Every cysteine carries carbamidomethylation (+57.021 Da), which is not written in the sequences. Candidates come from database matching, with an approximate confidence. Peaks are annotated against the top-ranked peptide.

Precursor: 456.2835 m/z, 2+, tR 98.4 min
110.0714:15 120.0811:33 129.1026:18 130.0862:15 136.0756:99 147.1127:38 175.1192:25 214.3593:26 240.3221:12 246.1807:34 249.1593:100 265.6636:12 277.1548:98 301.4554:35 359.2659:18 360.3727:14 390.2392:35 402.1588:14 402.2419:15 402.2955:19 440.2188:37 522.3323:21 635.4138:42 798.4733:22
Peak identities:
y(1) +K	147.1127
y(2) +V	246.1807
y(3) +L	359.2659
y(4) +Y	522.3323
y(5) +L	635.4138
y(6) +Y	798.4733
b(2) +IY	277.1548
b(3) +L	390.2392
y(1)-H2O	129.1026
y(1)-NH3	130.0862
a(2)	249.1593
int YLY	440.2188
immonium Y	136.0756
Call: IYLYLVK
How sure: firm, 99%
Modifications: none | Elemental formula: C47H74N8O10 | Calculated mass: 910.5528 Da | Error: -0.4 ppm | Backbone bonds with an ion: 6 of 6 | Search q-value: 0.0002 | Residues the ladder does not order: none

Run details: Species sampled: Sus scrofa domesticus. The proteins had been digested by trypsin. The instrument was Q Exactive HF, and the fragmentation method was HCD.